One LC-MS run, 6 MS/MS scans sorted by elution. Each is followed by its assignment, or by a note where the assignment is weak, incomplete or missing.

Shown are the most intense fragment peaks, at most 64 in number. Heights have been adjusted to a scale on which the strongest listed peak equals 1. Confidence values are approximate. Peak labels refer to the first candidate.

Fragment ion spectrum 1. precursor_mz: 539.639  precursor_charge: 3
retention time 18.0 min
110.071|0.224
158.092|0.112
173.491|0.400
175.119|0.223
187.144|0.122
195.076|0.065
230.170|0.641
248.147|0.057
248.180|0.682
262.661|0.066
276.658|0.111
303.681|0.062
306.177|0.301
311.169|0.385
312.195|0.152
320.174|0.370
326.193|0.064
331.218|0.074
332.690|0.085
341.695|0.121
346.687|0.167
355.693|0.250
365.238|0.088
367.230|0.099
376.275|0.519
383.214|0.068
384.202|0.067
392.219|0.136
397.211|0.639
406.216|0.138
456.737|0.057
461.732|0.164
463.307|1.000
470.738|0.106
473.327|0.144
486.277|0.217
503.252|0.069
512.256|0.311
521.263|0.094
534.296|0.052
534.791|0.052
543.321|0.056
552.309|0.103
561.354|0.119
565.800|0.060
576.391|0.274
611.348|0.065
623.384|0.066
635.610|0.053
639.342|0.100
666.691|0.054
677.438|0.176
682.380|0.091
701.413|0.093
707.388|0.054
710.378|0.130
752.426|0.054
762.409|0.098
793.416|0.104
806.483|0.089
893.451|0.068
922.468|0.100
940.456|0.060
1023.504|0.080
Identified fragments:
376.275,y1
463.307,y2
576.391,y3
677.438,y4
806.483,y5
248.147,b2++
552.309,b3
276.658,b3++
639.342,b4
320.174,b4++
710.378,b5
355.693,b5++
406.216,b6++
470.738,b7++
521.263,b8++
534.296,b3-H2O
311.169,b4-H2O++
346.687,b5-H2O++
793.416,b6-H2O
397.211,b6-H2O++
461.732,b7-H2O++
1023.504,b8-H2O
512.256,b8-H2O++
611.348,a4
682.380,a5
110.071,H immonium
230.170,whole tag
Putative IDs:
* [+229.1629]-AH[+57.0215]GSATETISK[+229.1629] [medium]

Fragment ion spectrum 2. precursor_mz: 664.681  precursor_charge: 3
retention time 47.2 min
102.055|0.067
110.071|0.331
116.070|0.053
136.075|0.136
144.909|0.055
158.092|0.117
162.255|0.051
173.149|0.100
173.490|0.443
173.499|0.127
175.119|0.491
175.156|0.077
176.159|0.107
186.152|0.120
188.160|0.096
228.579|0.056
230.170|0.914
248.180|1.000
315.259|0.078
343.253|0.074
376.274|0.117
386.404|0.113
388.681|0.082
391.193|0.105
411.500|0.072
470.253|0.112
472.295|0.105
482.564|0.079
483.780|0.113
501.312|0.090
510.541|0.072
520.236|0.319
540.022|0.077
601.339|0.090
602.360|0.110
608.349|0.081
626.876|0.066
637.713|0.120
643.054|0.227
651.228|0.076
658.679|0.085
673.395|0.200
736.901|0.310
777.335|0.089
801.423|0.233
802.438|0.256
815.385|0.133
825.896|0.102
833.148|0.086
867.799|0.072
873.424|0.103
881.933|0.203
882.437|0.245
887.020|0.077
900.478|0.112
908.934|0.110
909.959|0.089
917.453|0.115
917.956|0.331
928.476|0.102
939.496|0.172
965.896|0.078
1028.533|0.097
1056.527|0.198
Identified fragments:
175.119,y1
391.193,y3
520.236,y4
777.335,y7
343.253,b1
472.295,b2
601.339,b3
608.349,b6++
736.901,b9++
801.423,b10++
158.092,y1-NH3
315.259,a1
658.679,p-H2O+++
102.055,E immonium
230.170,whole tag
Putative IDs:
* [+229.1629]-LEEAE[+57.0215]K[+229.1629]AADESER [medium]

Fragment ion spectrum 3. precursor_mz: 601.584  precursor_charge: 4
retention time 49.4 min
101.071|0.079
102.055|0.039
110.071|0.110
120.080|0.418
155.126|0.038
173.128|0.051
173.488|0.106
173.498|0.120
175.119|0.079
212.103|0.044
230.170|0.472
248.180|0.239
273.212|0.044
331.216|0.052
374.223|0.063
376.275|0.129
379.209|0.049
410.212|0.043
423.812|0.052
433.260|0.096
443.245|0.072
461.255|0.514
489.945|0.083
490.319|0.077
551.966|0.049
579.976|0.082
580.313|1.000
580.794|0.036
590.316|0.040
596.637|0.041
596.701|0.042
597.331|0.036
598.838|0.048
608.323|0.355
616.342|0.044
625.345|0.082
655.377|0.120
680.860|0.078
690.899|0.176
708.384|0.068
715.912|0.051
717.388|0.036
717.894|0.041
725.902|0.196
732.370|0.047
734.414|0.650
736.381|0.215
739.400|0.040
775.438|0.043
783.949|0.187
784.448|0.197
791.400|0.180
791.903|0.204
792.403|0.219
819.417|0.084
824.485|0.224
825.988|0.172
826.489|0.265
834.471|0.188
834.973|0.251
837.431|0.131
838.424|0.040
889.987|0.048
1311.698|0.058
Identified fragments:
376.275,y1
490.319,y2
598.838,y7++
655.377,y8++
690.899,y9++
734.414,y10++
489.945,y10+++
783.949,y11++
834.471,y12++
374.223,b2
461.255,b3
608.323,b4
736.381,b5
837.431,b6
725.902,y10-NH3++
775.438,y11-NH3++
889.987,y13-NH3++
443.245,b3-H2O
590.316,b4-H2O
819.417,b6-H2O
433.260,a3
708.384,a5
597.331,p-NH3++++
379.209,internal-ALH[+57.0215]
101.071,Q immonium
102.055,E immonium
110.071,H immonium
120.080,F immonium
230.170,whole tag
784.448,y11++ iso1
834.973,y12++ iso1
Putative IDs:
* [+229.1629]-GSSFQTVSALH[+57.0215]RENLNK[+229.1629] [medium]

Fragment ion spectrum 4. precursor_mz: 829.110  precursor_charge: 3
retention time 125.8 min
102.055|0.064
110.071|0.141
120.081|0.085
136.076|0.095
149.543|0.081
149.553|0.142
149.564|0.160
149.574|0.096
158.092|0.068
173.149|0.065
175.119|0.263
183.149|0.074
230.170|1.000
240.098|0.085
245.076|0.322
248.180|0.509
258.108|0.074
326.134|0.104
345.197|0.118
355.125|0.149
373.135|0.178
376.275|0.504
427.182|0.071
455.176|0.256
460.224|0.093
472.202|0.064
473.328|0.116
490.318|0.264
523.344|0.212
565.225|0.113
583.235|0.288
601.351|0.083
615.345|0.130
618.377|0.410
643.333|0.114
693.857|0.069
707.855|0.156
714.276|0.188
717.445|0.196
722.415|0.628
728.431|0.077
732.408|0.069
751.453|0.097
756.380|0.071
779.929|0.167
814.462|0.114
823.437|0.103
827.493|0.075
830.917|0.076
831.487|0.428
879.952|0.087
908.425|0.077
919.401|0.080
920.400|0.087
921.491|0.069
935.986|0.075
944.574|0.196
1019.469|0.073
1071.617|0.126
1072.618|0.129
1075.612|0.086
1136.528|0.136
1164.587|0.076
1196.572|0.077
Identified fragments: no ion series assigned
Putative IDs: no peptide assigned

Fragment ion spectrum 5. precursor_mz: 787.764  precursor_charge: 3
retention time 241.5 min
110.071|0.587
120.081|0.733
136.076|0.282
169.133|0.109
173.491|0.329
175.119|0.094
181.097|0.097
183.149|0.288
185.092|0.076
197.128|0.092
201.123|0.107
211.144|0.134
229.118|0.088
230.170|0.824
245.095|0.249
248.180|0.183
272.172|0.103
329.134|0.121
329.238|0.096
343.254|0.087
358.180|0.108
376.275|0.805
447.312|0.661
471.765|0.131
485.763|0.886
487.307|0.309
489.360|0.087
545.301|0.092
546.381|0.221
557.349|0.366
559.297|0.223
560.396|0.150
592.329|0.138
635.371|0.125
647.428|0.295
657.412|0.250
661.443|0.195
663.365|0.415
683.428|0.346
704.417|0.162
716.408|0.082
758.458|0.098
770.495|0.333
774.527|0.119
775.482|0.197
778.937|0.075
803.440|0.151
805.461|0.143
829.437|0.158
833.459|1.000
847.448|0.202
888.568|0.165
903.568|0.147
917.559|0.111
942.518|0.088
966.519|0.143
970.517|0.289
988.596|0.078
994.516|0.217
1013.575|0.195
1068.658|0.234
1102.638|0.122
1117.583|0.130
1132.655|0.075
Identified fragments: no ion series assigned
Putative IDs: no reliable match

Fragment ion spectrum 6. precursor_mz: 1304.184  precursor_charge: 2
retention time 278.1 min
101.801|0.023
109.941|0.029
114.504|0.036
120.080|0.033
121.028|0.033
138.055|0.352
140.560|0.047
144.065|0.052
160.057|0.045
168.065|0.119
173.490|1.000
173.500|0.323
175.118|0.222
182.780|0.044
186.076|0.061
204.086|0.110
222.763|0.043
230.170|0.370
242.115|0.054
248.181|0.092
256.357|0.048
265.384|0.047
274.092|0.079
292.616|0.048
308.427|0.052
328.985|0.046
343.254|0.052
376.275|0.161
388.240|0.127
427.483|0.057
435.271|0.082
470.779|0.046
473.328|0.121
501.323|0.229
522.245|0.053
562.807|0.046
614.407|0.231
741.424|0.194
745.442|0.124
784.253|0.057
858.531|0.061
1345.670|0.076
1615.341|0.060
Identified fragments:
175.118,y1
435.271,y3
388.240,b2
501.323,b3
614.407,b4
745.442,b5
858.531,b6
473.328,a3
120.080,F immonium
230.170,whole tag
Putative IDs:
* [+229.1629]-TGILMLNMGGPETVGEVQDFLR selected as M+1 [fairly high]

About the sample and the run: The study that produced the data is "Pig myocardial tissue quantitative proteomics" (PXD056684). Sample species: Sus scrofa domesticus. Sample conditions: strain: Large White; material: myocardial tissue. Digest: trypsin. Spectra were acquired by HCD fragmentation; the instrument was Orbitrap Fusion.